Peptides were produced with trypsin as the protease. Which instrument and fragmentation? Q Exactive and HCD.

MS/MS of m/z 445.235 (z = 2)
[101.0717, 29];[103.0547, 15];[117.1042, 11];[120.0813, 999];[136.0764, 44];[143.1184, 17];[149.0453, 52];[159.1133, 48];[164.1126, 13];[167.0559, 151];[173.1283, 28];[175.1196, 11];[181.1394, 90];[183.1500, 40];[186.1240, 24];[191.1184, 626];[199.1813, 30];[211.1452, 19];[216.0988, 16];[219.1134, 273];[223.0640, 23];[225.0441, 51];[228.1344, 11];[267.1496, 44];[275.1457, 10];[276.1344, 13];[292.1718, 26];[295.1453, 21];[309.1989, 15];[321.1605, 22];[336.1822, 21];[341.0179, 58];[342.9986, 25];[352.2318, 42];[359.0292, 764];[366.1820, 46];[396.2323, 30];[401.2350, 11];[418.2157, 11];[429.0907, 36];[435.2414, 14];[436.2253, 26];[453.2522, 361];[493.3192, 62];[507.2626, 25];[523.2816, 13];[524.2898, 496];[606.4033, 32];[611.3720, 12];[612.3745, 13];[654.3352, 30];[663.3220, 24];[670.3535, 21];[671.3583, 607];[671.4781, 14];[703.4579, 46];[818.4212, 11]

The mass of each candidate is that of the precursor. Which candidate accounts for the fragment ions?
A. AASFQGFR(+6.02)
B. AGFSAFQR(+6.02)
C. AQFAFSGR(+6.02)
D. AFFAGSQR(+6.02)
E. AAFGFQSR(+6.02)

D, sequence AFFAGSQR(+6.02). Matching b and y ions: 2 for A, 4 for B, 3 for C, 10 for D and 3 for E.

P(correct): 99%
Fragment annotation: 101.07 = imm Q; 120.08 = imm F; 164.11 = y1-NH3; 181.14 = y1; 191.12 = a2; 216.10 = int SQ; 219.11 = b2; 267.15 = int FF-CO; 276.13 = int FAG; 292.17 = y2-NH3; 295.15 = int FF; 309.20 = y2; 336.18 = y6(2+); 366.18 = b3; 396.23 = y3; 435.24 = y4-H2O; 453.25 = y4; 507.26 = y5-NH3; 524.29 = y5; 654.34 = y6-NH3; 671.36 = y6; 818.42 = y7